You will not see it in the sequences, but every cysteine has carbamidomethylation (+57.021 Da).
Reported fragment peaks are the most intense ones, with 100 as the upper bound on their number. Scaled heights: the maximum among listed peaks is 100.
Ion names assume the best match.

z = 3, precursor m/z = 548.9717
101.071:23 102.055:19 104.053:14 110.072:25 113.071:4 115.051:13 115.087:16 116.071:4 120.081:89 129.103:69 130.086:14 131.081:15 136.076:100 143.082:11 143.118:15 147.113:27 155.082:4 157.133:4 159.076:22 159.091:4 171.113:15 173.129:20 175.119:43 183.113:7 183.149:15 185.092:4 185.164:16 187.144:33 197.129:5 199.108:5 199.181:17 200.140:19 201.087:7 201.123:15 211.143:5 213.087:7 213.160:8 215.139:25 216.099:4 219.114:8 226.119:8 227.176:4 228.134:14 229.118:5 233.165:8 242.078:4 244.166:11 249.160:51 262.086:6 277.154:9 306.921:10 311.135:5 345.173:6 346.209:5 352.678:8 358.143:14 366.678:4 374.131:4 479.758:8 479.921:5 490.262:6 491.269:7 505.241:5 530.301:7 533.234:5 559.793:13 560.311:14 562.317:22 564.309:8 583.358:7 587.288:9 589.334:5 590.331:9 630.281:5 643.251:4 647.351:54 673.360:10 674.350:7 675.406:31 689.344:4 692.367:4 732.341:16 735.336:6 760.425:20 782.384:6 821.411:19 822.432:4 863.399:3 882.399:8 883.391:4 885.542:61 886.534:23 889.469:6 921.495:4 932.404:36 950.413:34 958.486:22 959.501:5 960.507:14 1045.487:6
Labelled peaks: y1 +K at 147.113, y5 at 562.317, y6 +L at 675.406, y8 +PI at 885.542, b2 +GG at 115.051, b3 +L at 228.134, b6 +GTM(+15.99) at 533.234, y1-H2O at 129.103, y1-NH3 at 130.086, y2-NH3(2+) at 116.071, a3 at 200.140, imm(M) at 104.053
Sequence: GGLGTM(+15.99)NIPILADKTK
Chance of being right: 0.90
Also possible: n/a
Molecular formula: C71H125N19O23S; Theoretical neutral mass: 1643.8916 Da; Precursor error: +1.0 ppm; Intensity explained: 20%; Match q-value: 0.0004; From protein: thioredoxin-dependent peroxiredoxin (Tb09.160.4250, Q38EX8); Location: 95-110; Taxon: Trypanosoma brucei; Precursor neutral mass: 1643.893 Da

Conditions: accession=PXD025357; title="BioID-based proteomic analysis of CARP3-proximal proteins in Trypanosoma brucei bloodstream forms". The sample was taken from Trypanosoma brucei. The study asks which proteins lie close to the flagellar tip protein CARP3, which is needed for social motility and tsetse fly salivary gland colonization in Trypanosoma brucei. The protease here was trypsin. Instrument for these spectra: Q Exactive. Processing: isotope clusters collapsed and converted to charge 1; other peaks left as measured.